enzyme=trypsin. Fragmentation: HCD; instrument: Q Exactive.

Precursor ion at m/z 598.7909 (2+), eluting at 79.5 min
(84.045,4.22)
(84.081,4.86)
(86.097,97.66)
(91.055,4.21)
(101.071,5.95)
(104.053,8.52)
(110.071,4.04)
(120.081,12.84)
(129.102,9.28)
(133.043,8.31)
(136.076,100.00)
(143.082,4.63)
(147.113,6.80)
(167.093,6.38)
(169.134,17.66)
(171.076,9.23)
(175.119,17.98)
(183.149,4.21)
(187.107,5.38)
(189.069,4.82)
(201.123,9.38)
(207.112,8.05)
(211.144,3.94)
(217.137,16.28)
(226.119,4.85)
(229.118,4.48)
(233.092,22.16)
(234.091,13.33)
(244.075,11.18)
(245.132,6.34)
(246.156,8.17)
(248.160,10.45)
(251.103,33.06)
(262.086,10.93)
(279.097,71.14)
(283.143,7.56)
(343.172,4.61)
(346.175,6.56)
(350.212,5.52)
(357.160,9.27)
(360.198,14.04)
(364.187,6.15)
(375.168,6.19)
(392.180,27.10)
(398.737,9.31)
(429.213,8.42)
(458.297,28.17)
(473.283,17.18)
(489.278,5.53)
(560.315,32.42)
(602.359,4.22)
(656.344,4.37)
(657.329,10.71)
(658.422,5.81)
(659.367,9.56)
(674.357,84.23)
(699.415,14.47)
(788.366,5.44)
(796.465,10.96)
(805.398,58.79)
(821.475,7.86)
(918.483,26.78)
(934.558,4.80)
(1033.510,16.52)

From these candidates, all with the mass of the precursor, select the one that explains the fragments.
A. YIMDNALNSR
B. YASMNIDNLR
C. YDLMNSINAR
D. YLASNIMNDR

Answer: C
A count of matched b and y ions gives 5 for A, 2 for B, 11 for C and 2 for D.

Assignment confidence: very strong
Peak labels:
175.119 → y1+
246.156 → y2+
360.198 → y3+
473.283 → y4+
560.315 → y5+
674.357 → y6+
805.398 → y7+
918.483 → y8+
1033.510 → y9+
279.097 → b2+
392.180 → b3+
343.172 → y3-NH3+
656.344 → y6-H2O+
657.329 → y6-NH3+
788.366 → y7-NH3+
251.103 → a2+
364.187 → a3+
201.123 → internal SI
217.137 → internal LM-CO
229.118 → internal DL
245.132 → internal LM
86.097 → immonium L/I
104.053 → immonium M
136.076 → immonium Y